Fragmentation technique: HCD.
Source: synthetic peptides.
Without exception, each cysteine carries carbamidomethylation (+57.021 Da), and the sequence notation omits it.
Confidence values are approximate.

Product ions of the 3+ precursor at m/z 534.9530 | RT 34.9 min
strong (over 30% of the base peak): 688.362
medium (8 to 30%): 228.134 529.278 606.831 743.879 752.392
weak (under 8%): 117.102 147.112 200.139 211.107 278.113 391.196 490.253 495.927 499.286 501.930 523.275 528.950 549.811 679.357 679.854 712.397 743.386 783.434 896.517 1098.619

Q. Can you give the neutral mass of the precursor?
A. Evaluating 3 × (m/z − 1.00728) gives 1601.837 Da.

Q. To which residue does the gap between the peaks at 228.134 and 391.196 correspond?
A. The gap amounts to 163.062; the matching residue is tyrosine (Y) at residue mass 163.063.

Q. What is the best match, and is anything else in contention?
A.
1. VQYNTTIAHVTLDK [99%]

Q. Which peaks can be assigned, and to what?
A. y1 147.11; y6 712.40; y7 783.43; y8 896.52; y9++ 499.29; y10 1098.62; y10++ 549.81; y11++ 606.83; y12++ 688.36; y13++ 752.39; y13+++ 501.93; b2 228.13; b3 391.20; y12-H2O++ 679.36; y12-NH3++ 679.85; y13-H2O++ 743.39; y13-NH3++ 743.88; b2-NH3 211.11; a2 200.14; p-H2O+++ 528.95; p-NH3+++ 529.28; internal YN 278.11